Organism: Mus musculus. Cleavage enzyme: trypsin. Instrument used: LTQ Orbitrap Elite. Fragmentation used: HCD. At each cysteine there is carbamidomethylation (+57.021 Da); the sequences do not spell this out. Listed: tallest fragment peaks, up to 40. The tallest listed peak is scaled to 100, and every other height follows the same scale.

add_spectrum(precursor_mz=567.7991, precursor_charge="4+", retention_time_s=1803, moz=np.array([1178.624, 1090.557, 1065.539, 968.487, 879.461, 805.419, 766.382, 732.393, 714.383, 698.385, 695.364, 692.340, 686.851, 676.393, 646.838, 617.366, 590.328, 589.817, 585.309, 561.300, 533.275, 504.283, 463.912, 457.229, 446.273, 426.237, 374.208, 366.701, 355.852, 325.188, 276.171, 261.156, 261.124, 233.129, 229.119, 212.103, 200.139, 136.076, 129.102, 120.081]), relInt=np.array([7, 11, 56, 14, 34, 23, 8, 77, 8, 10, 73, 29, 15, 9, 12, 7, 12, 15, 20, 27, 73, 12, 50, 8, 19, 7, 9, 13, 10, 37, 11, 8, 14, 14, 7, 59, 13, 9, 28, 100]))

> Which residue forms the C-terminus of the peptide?
K, that is, lysine.

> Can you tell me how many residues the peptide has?
It has 19 residues.

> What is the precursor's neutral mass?
Computed: 2267.167 Da. Method: (m/z − 1.00728) × 4.

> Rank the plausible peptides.
1. FKLDLDFPNLPYLMDGKNK, very strong

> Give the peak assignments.
120.081 = imm. F, 732.393 = b_6, 533.275 = y_9(2+), 695.364 = y_12(2+), 212.103 = internal PN, 1065.539 = y_9, 463.912 = y_12(3+), 325.188 = internal PNL, 879.461 = b_7, 692.340 = y_6, 129.102 = y_1-H2O, 561.300 = y_5, 805.419 = y_7, 446.273 = y_4, 686.851 = y_12-NH3(2+), 589.817 = y_10(2+), 233.129 = internal PY-CO, 261.124 = internal PY, 968.487 = y_8, 366.701 = b_6(2+), 646.838 = y_11(2+), 504.283 = b_4, 276.171 = b_2, 1090.557 = b_9, 698.385 = internal PNLPYL, 355.852 = y_9(3+), 136.076 = imm. Y, 374.208 = internal LPY, 457.229 = internal LDLD, 261.156 = y_2, 714.383 = b_6-H2O, 617.366 = b_5, 1178.624 = y_10, 229.119 = internal LD

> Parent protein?
Glutathione S-transferase Mu 5 (Gstm5, P48774), residues 54 to 72.

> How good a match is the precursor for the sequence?
m/z calculated: 567.7988. Resulting error: +0.6 ppm.

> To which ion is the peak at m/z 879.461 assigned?
The peak at m/z 879.461 belongs to b_7, i.e. the first 7 residues (FKLDLDF), charge 1+.

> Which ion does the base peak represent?
Peak at m/z 120.081, assigned imm. F: the immonium ion of phenylalanine.